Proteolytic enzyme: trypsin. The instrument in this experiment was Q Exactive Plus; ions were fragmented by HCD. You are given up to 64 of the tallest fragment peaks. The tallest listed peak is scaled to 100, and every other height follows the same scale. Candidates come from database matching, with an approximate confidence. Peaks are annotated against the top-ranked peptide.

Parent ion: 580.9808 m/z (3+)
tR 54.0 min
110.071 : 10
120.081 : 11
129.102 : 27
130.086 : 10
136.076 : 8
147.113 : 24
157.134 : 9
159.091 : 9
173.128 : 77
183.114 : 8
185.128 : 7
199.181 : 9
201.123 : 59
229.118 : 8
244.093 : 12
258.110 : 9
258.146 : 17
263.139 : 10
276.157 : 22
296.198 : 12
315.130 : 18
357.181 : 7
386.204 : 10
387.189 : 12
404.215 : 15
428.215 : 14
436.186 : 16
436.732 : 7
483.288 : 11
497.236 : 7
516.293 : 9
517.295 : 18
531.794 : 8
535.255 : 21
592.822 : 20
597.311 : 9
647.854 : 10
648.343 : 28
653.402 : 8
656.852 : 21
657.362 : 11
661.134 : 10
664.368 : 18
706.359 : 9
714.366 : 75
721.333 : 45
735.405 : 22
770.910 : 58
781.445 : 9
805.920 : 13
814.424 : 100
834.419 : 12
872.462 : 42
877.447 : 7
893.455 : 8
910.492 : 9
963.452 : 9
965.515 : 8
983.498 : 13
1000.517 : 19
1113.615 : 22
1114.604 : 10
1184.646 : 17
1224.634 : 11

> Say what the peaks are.
147.11 = y1 +K | 276.16 = y2 +E | 404.22 = y3 +Q | 517.30 = y4 +I | 664.37 = y5 +F | 735.41 = y6 +A | 872.46 = y7 +H | 436.73 = y7++ | 1000.52 = y8 +Q | 1113.62 = y9 +L | 1184.65 = y10 +A | 592.82 = y10++ | 656.85 = y11++ +Q | 714.37 = y12++ +N(deam) | 770.91 = y13++ +I | 814.42 = y14++ +S | 201.12 = b2 +IS | 1224.63 = b11 | 129.10 = y1-H2O | 130.09 = y1-NH3 | 258.15 = y2-H2O | 386.20 = y3-H2O | 387.19 = y3-NH3 | 428.22 = y7-NH3++ | 983.50 = y8-NH3 | 647.85 = y11-H2O++ | 648.34 = y11-NH3++ | 805.92 = y14-NH3++ | 183.11 = b2-H2O | 296.20 = b3-H2O | 173.13 = a2 | 157.13 = int AL-CO | 185.13 = int AL | 229.12 = int IN(deam) | 244.09 = int N(deam)Q | 258.11 = int QE | 315.13 = int N(deam)QA | 110.07 = imm H | 120.08 = imm F

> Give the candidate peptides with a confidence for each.
1) ISIN(deam)QALQHAFIQEK (prob. 98%)

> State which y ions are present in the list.
y1, y2, y3, y4, y5, y6, y7, y8, y9, y10, y11, y12, y13 and y14.